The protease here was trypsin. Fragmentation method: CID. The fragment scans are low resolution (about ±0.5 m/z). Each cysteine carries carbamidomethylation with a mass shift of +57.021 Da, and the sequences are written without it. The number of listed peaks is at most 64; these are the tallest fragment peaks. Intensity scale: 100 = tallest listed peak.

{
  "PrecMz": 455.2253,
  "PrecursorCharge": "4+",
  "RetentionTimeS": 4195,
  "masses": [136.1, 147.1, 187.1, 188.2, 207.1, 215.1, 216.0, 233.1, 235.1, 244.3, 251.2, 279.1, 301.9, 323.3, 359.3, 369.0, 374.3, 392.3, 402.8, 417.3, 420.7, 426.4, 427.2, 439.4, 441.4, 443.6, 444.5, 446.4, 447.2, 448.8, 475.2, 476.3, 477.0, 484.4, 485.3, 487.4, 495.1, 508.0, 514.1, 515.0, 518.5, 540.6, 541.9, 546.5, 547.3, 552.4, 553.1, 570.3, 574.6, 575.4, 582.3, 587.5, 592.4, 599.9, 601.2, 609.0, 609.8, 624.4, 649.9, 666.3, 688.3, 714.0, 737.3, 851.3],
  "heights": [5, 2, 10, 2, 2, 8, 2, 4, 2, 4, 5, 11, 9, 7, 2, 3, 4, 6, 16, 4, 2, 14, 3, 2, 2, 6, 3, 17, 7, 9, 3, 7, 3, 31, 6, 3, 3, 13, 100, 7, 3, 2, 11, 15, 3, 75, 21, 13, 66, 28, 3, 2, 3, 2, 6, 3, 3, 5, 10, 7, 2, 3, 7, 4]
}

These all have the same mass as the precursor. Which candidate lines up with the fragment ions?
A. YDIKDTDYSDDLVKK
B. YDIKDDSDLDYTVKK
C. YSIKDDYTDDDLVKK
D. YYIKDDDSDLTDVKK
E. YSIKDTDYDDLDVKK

Answer: A
b and y ion matches: 24 for A, 12 for B, 12 for C, 5 for D and 8 for E.

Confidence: 99%
Assigned peaks: y13+++ at 514.1; y14+++ at 552.4; y8++ at 484.4; y7++ at 402.8; b7++ at 426.4; b8++ at 508.0; b2 at 279.1; y9++ at 541.9; y11++ at 649.9; y5++ at 301.9; b11++ at 666.3; b3 at 392.3; a2 at 251.2; y3 at 374.3; b7 at 851.3; y10++ at 592.4; y4 at 487.4; y1 at 147.1